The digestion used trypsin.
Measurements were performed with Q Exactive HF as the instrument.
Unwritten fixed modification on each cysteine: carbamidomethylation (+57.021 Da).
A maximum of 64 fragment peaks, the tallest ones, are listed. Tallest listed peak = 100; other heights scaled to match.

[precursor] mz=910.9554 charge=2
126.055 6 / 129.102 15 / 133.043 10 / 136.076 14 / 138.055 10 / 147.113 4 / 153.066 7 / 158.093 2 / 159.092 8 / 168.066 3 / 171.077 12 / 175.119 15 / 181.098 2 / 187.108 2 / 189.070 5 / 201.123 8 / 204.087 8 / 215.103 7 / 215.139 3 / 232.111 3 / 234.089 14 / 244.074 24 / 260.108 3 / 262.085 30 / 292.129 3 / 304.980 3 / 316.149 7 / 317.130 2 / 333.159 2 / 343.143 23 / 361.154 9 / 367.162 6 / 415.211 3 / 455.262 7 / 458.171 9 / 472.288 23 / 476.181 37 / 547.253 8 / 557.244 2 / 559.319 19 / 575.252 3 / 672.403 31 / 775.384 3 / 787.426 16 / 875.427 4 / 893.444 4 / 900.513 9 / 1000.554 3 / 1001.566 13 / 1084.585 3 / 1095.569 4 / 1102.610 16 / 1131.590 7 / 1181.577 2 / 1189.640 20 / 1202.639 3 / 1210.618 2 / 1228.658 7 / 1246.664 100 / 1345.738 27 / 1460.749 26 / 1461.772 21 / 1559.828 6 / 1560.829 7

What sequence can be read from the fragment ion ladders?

The uncharged mass of the precursor at m/z 910.9554 (2+) is 1819.896 Da.

Starting from water plus a proton (19.018), the y series reads from the C-terminus:
y1 175.119: +156.101 = R
y? 472.288: +297.169 = a gap, not read here
y? 559.319: +87.031 = S
y? 672.403: +113.084 = L/I
y? 787.426: +115.023 = D
y? 900.513: +113.087 = L/I
y? 1001.566: +101.053 = T
y? 1102.610: +101.044 = T
y? 1189.640: +87.030 = S
y? 1246.664: +57.024 = G
y? 1345.738: +99.074 = V
y? 1460.749: +115.011 = D
y? 1559.828: +99.079 = V
Last y ion to MH+: 261.08 = possibly C(+57.02) + T, or M(+15.99) + N

b ions, from the N-terminus, starting at a proton (1.007):
b2 262.085: +261.078 = possibly C(+57.02) + T, or M(+15.99) + N
b3 361.154: +99.069 = V
b4 476.181: +115.027 = D
b5 575.252: +99.071 = V

Reading, N- to C-terminus: (261.078 Da)VDVGSTTLDLS(297.169 Da)R (unresolved stretches are given as masses). Any L could be I.

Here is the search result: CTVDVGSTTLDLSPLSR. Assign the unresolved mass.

261.078 Da is C[Carbamidomethyl]T, whose residues add up to 261.078.
297.169 Da is PLS, whose residues add up to 297.169.
Calculated mass 1819.899 Da; observed 1819.896 Da.

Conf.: 99%
Assigned peaks: 175.119 y1, 472.288 y4, 559.319 y5, 672.403 y6, 787.426 y7, 900.513 y8, 1001.566 y9, 1102.610 y10, 1189.640 y11, 1246.664 y12, 1345.738 y13, 1460.749 y14, 1559.828 y15, 262.085 b2, 361.154 b3, 476.181 b4, 575.252 b5, 158.093 y1-17, 455.262 y4-17, 1228.658 y12-18, 244.074 b2-18, 343.143 b3-18, 458.171 b4-18, 557.244 b5-18, 133.043 a1, 234.089 a2, 333.159 a3, 547.253 a5, 187.108 int. VD-28, 201.123 int. TV, 215.103 int. VD, 215.139 int. TL, 316.149 int. TVD, 1560.829 y15 M+1